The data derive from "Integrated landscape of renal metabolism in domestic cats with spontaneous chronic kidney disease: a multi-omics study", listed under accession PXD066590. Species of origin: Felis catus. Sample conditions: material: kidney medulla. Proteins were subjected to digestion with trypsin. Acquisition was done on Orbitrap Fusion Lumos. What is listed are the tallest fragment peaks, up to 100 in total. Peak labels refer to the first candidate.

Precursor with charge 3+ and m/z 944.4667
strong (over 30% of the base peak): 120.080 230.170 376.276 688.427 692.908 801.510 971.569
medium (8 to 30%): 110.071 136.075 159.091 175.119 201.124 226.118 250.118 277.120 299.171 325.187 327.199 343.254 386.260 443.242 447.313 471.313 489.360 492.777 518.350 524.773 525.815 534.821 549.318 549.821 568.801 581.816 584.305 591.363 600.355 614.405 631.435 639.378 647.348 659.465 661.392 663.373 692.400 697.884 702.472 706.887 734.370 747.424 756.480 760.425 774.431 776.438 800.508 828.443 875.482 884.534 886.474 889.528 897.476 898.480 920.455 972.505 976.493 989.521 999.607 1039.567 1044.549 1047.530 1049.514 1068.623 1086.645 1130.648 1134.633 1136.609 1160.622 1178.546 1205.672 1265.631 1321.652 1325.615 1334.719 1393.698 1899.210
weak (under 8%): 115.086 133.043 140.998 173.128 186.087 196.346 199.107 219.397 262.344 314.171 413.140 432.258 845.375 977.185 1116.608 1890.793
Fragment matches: 175.119 is y1 +R, 432.258 is y4 +SAV, 647.348 is y6 +SQ, 760.425 is y7 +I, 920.455 is y8 +C(cam), 1049.514 is y9 +E, 1178.546 is y10 +E, 1325.615 is y11 +F, 343.254 is b1 +(tmt)-L, 471.313 is b2 +Q, 600.355 is b3 +E, 747.424 is b4 +F, 875.482 is b5 +Q, 989.521 is b6 +N, 1136.609 is b7 +F, 1265.631 is b8 +E, 1393.698 is b9 +Q, 972.505 is b6-NH3, 120.080 is imm. F, 133.043 is imm. C(cam), 230.170 is whole tag
First choice: (tmt)-LQEFQNFEQIFEEC(cam)ISQSAVR
P(correct): 99%
Chemical formula: C122[13C]4H192N31[15N]O40S | Monoisotopic mass: 2830.3799 Da | Share of listed intensity explained: 25% | Bond coverage: 17 of 20 | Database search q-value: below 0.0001 | Protein's organism: Felis catus